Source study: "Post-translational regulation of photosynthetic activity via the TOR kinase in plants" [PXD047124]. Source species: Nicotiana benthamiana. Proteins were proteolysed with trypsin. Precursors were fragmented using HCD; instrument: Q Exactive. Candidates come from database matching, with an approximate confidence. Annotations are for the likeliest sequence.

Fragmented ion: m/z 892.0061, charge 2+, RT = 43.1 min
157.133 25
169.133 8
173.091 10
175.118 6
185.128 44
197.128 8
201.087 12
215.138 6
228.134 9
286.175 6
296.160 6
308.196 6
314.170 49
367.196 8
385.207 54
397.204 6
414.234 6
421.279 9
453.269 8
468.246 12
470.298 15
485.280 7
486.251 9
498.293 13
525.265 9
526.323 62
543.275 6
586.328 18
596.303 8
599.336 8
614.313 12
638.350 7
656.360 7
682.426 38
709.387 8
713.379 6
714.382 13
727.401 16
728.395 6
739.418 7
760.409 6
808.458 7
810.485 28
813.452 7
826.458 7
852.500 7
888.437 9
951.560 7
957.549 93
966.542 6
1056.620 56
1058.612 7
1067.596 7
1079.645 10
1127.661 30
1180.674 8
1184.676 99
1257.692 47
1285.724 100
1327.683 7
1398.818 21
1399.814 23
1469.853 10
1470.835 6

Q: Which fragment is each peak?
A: 526.323 -> y5; 682.426 -> y6; 810.485 -> y7; 957.549 -> y8; 1056.620 -> y9; 1127.661 -> y10; 1184.676 -> y11; 1285.724 -> y12; 1398.818 -> y13; 1469.853 -> y14; 185.128 -> b2; 314.170 -> b3; 385.207 -> b4; 498.293 -> b5; 599.336 -> b6; 656.360 -> b7; 727.401 -> b8; 826.458 -> b9; 1257.692 -> b12; 296.160 -> b3-H2O; 367.196 -> b4-H2O; 638.350 -> b7-H2O; 709.387 -> b8-H2O; 808.458 -> b9-H2O; 157.133 -> a2; 286.175 -> a3; 470.298 -> a5; 173.091 -> int(EA-CO); 197.128 -> int(LT-H2O); 201.087 -> int(EA); 215.138 -> int(LT); 228.134 -> int(GAV); 308.196 -> int(PPL); 421.279 -> int(PPLI); 1399.814 -> y13 iso1

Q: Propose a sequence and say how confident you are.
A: ALEALTGAVFQRPPLIS (confidence 99%)

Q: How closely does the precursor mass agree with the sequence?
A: By calculation the m/z is 892.0093, which means an error of -3.5 ppm.

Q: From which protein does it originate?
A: H/ACA ribonucleoprotein complex subunit 4 (LOC104235961, A0A1U7XNN1, Nicotiana sylvestris), residues 174 to 190 (shared; other genes: 2).

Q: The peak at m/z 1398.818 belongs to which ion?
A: The peak at m/z 1398.818 is y13: the last 13 residues (LTGAVFQRPPLIS), charge 1+.